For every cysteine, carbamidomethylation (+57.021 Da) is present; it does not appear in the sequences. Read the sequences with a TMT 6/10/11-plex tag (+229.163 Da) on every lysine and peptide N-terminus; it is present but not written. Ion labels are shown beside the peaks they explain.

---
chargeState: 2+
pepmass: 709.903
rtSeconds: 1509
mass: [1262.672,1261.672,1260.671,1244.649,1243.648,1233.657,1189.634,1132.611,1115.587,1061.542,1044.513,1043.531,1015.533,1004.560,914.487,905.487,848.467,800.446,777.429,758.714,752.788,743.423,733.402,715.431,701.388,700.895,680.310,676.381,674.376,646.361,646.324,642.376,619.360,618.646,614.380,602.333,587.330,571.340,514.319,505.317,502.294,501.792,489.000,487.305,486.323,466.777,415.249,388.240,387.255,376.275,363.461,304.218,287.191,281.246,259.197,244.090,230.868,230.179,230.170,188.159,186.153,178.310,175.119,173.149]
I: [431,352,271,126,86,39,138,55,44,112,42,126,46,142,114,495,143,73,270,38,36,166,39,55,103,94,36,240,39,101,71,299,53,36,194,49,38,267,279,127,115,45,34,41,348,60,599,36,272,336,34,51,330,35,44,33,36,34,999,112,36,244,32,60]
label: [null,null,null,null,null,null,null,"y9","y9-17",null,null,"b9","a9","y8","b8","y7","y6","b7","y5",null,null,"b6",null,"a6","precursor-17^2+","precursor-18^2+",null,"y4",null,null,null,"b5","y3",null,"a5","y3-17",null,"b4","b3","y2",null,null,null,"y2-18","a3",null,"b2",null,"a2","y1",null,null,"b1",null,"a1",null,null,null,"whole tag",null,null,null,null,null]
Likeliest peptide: GQVGATGNEK
Posterior probability: 0.99
Molecular formula: C54[13C]8H105N15[15N]2O20
Share of listed intensity explained: 68%
Bond coverage: 9 of 9
From protein: Myosin light chain kinase, smooth muscle (Mylk, Q6PDN3)
Measured neutral mass: 1417.791 Da
Residues whose order the peaks leave open: none

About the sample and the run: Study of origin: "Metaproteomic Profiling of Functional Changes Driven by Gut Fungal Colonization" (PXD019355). Biological source: Mus musculus. Conditions of this sample: material: jejunal tissue. The protease used was trypsin. The instrument was Orbitrap Fusion Lumos, and the fragmentation method was HCD.